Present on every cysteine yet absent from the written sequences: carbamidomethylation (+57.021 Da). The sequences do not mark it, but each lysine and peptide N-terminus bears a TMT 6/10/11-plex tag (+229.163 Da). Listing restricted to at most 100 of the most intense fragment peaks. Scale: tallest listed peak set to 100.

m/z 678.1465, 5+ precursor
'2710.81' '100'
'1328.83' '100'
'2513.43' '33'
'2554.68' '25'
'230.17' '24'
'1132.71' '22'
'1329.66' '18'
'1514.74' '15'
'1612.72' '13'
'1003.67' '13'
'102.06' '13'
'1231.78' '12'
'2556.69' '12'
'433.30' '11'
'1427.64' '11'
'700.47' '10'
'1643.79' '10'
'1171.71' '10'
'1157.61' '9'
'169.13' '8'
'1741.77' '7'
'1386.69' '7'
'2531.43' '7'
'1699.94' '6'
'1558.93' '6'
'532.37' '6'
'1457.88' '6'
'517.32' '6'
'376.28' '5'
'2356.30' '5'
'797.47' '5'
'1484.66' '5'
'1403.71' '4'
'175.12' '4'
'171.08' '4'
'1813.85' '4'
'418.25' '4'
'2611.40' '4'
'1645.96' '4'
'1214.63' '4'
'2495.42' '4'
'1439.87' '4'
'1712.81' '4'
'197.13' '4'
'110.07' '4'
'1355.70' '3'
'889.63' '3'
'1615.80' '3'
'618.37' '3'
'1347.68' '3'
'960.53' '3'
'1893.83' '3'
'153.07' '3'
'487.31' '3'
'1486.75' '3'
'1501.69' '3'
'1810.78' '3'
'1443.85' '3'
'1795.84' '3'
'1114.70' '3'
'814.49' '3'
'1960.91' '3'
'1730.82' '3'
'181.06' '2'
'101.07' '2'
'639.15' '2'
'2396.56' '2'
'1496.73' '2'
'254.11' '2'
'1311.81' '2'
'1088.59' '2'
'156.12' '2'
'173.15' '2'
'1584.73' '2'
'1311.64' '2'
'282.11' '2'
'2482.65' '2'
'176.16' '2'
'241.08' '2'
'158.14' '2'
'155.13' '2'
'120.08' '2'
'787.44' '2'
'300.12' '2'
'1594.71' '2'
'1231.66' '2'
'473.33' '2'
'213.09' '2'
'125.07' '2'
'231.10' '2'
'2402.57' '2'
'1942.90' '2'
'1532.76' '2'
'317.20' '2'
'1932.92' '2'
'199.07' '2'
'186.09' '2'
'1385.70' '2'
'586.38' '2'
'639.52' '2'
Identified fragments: 376.28: y1 +K; 433.30: y2 +G; 532.37: y3 +V; 889.63: y4 +K; 1003.67: y5 +N; 1132.71: y6 +E; 1231.78: y7 +V; 1328.83: y8 +P; 1457.88: y9 +E; 1558.93: y10 +T; 1645.96: y11 +S; 317.20: b1 +S; 418.25: b2 +T; 517.32: b3 +V; 618.37: b4 +T; 960.53: b7 +GER; 1088.59: b8 +Q; 1427.64: b11 +S[+79.9663]GD; 1484.66: b12 +G; 1612.72: b13 +Q; 1741.77: b14 +E; 1114.70: y6-H2O; 1311.81: y8-NH3; 1439.87: y9-H2O; 1347.68: y20-H2O++; 1157.61: b9-H3PO4; 1214.63: b10-H3PO4; 1329.66: b11-H3PO4; 1386.69: b12-H3PO4; 1514.74: b13-H3PO4; 1594.71: b13-H2O; 1643.79: b14-H3PO4; 1730.82: b15-H3PO4; 1810.78: b15-H2O; 1960.91: b17-H3PO4; 1584.73: a13; 169.13: int(PV-CO); 186.09: int(GQ); 197.13: int(PV); 213.09: int(TE-H2O); 231.10: int(TE); 797.47: int(PVENK); 101.07: immonium Q; 102.06: immonium E; 230.17: cleaved tag
Possible identities:
1) STVTGERQS[+79.9663]GDGQESTEPVENKVGK: 99%
PTMs: phosphorylation on S9
Error: -0.3 ppm
Order not fixed by the main ion series: G5-R7, S9-D11

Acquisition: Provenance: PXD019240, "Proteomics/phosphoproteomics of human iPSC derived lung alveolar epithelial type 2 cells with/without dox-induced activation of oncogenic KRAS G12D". Organism(s): Homo sapiens. Sample details: strain: iPSC line with NKX2-1 GFP and SFTPC tdTomato reporters; material: iPSC-derived alveolar epithelial type 2 cells; genotype: doxycycline-inducible KRAS G12D in AAVS1; extract: phosphopeptide enrichment; tmt mix: doxycycline vs vehicle. The proteins were cleaved with trypsin. Instrument for these spectra: Q Exactive HF-X. Note that fragments of known charge are reported as if singly charged.